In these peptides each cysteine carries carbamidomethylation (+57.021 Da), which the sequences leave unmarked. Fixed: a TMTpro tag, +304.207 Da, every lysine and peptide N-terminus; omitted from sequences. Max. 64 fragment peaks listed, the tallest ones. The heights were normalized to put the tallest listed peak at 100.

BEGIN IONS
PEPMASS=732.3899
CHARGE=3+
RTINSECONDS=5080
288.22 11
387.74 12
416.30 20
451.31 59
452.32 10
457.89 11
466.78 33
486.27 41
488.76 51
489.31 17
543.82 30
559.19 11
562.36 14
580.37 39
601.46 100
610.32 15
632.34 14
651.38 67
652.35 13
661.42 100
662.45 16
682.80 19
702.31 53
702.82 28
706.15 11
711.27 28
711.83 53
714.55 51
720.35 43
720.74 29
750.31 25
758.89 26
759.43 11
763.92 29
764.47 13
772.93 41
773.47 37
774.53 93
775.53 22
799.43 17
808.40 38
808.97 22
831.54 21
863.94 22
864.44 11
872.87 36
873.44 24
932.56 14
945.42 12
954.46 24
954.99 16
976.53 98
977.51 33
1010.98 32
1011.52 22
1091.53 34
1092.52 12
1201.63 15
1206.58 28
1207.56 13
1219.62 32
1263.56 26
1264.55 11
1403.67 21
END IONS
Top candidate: VSAVLGTGDDPEVAEYLR
Estimated confidence: confident, 99%
Calculated monoisotopic mass: 2194.1442 Da | Error: +1.7 ppm | Intensity explained: 73% | Backbone bonds with an ion: 14 of 17 | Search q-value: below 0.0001 | Protein: Alpha/beta hydrolase fold (KY5_7104, A0A291QKM5) | Protein positions: 159-176 | Taxon: Streptomyces formicae | Observed mass: 2194.148 Da | Stretches of unproven order: V1-A3, P11-E12
Fragment annotation: 601.46 = b10-H2O++; 661.42 = b4; 976.53 = y8; 774.53 = b5; 651.38 = y5; 451.31 = y3; 714.55 = b12-H2O++; 488.76 = y8++; 772.93 = b13++; 580.37 = y4; 808.40 = b14++; 872.87 = b15++; 1091.53 = y9; 977.51 = y8 isotope; 1219.62 = b10; 1010.98 = b17++; 543.82 = b9-H2O++; 763.92 = b13-H2O++; 711.27 = y13++; 1206.58 = y10; 758.89 = y14-H2O++; 1263.56 = y11; 750.31 = y6; 954.46 = b16++; 775.53 = b5 isotope; 863.94 = b15-H2O++; 831.54 = b6; 1403.67 = y13-H2O; 682.80 = y12++; 799.43 = b14-H2O++; 662.45 = b4 isotope; 610.32 = b10++; 1201.63 = b10-H2O; 632.34 = y11++; 932.56 = b7; 562.36 = b3; 1207.56 = y10 isotope; 652.35 = y5 isotope; 1092.52 = y9 isotope; 288.22 = y2; 1264.55 = y11 isotope; 452.32 = y3 isotope

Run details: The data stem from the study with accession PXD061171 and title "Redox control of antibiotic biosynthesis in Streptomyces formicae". The analysed material came from Streptomyces formicae. Protein cleavage by trypsin. Peptides were fragmented with CID and the spectra were recorded on Orbitrap Eclipse. Fragment m/z values are accurate only to about 0.5.